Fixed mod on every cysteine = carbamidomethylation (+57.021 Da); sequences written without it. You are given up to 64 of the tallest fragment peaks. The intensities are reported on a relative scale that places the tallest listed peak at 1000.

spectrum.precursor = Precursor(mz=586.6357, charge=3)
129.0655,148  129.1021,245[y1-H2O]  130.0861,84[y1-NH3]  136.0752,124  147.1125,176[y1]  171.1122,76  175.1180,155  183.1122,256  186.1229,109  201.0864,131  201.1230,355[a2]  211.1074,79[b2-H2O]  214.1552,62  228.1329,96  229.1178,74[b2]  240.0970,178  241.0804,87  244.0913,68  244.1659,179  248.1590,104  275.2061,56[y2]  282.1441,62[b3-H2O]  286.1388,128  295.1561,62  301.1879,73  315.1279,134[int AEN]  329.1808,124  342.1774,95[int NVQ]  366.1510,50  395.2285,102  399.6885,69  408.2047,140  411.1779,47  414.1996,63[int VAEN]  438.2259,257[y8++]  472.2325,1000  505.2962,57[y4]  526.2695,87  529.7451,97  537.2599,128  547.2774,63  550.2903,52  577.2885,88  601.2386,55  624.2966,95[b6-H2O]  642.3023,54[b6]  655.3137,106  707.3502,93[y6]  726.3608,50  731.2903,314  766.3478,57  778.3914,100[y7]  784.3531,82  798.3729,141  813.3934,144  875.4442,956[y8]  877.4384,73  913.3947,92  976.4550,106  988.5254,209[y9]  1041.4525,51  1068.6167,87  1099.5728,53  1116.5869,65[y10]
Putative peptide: EVAENVQLPASDTEKK - very high
Modifications: none
Elemental formula: C74H124N20O29
Theoretical neutral mass: 1756.8843 Da
Mass error: +0.5 ppm
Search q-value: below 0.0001
Protein's organism: Bacillus atrophaeus
Observed mass: 1756.885 Da
Residues whose order the peaks leave open: E1-V2, A3-V6, S11-D12, T13-E14

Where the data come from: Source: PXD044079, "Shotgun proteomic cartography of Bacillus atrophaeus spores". This sample is of Bacillus atrophaeus ATCC 9372 origin. The sample: strain: ATCC 9372; material: spores; extract: SDS-PAGE single band, trypsin digest. The proteins underwent trypsin digestion. Analysis was carried out on Q Exactive HF.